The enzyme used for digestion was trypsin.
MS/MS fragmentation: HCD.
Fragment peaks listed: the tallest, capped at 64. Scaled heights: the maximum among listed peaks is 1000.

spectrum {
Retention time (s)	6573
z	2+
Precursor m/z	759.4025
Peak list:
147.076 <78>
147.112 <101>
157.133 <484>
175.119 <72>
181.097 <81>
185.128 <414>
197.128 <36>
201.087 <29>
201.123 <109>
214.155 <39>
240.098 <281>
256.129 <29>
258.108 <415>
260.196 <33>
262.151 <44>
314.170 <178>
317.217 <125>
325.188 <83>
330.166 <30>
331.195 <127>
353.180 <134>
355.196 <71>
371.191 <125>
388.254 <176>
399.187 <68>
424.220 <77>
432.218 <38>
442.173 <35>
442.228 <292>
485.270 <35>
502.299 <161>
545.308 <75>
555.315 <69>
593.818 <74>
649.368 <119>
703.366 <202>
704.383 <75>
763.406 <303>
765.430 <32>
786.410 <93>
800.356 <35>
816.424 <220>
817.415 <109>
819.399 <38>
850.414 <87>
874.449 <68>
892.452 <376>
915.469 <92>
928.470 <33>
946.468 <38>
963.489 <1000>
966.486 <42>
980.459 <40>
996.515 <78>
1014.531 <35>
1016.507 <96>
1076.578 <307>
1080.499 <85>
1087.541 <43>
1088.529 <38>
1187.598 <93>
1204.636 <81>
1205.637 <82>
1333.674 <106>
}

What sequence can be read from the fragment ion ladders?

Converting the precursor at m/z 759.4025 (2+) to neutral mass gives 1516.790 Da.

The y series is read from the C-terminus and starts from water plus a proton (19.018):
y1 147.112: +128.094 = K
y2 260.196: +113.084 = L/I
y3 317.217: +57.021 = G
y4 388.254: +71.037 = A
y5 502.299: +114.045 = N
y6 649.368: +147.069 = F
y7 763.406: +114.038 = N
y8 892.452: +129.046 = E
y9 963.489: +71.037 = A
y10 1076.578: +113.089 = L/I
y11 1204.636: +128.058 = Q
y12 1333.674: +129.038 = E
Step from the final y ion to the whole peptide (MH+): 184.12 = a mass that would fit A + L/I

Here is the b series, read from the N-terminus and starting from a proton (1.007):
b2 185.128: +184.121 = a mass that would fit A + L/I
b3 314.170: +129.042 = E
b4 442.228: +128.058 = Q
b5 555.315: +113.087 = L/I
b? 1016.507: +461.192 = a stretch that the mass alone does not identify

So far the sequence reads <gap 184.121>EQLAENFNAGLK, with masses in place of the unread parts. Each L may be isoleucine.

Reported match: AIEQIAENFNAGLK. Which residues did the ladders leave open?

184.121 Da is AI, whose residues add up to 184.121.
Total: 1516.789 Da calculated, 1516.790 Da from the precursor.

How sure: secure
Annotation:
ion	m/z
y1	147.11
y2	260.20
y3	317.22
y4	388.25
y5	502.30
y6	649.37
y7	763.41
y8	892.45
y9	963.49
y10	1076.58
y11	1204.64
y12	1333.67
b2	185.13
b3	314.17
b4	442.23
b5	555.32
b9	1016.51
y5-NH3	485.27
y8-H2O	874.45
y9-NH3	946.47
y11-NH3	1187.60
y11-H2O^2+	593.82
b4-H2O	424.22
a2	157.13
int AE	201.09
int EQ-H2O	240.10
int EQ	258.11
int IEQ-H2O	353.18
int IEQ	371.19
y11 isotope	1205.64